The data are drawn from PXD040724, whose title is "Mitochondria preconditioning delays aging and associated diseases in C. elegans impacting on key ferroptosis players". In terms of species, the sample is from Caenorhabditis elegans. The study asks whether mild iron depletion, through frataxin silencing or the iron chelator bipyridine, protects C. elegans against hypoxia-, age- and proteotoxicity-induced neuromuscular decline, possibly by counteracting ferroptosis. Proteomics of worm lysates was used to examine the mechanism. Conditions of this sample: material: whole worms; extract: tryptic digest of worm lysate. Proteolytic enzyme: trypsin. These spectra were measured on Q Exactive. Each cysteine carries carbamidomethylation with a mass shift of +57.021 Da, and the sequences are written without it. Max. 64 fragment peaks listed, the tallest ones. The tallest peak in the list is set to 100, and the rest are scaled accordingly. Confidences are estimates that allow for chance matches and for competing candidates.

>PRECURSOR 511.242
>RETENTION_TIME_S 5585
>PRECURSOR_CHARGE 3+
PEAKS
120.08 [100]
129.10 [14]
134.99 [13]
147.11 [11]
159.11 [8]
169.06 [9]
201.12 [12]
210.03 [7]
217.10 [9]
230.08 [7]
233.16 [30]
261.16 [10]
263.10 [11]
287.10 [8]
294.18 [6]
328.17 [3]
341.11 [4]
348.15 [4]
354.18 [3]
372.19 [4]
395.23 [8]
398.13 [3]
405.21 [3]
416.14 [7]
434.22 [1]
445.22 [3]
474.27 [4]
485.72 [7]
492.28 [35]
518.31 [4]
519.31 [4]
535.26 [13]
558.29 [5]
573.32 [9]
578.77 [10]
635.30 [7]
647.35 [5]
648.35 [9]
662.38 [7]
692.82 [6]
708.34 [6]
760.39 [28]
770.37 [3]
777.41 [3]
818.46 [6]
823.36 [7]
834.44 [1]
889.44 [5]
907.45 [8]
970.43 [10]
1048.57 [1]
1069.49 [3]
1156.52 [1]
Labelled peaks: [(147.11, "y1"), (708.34, "y6"), (823.36, "y7"), (970.43, "y8"), (485.72, "y8^2"), (1069.49, "y9"), (535.26, "y9^2"), (1156.52, "y10"), (578.77, "y10^2"), (635.30, "y11^2"), (692.82, "y12^2"), (263.10, "b2"), (129.10, "y1-H2O"), (120.08, "immonium F")]
Best hit: FDLSVFDKGCSEK
Conf.: secure, 99%
Modifications: only the fixed ones | Monoisotopic mass: 1530.7024 Da | Share of listed intensity explained: 40% | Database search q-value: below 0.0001 | Protein match: Sodium/potassium-transporting ATPase subunit beta-1 (nkb-1, Q93235) | Residues: 167-179 | Neutral mass: 1530.704 Da
Likely also present: LFTTYFTK, charge 2, m/z 510.77; its peaks: b2 261.16, y3 395.23, y4 558.29, y6 760.39, y7 907.45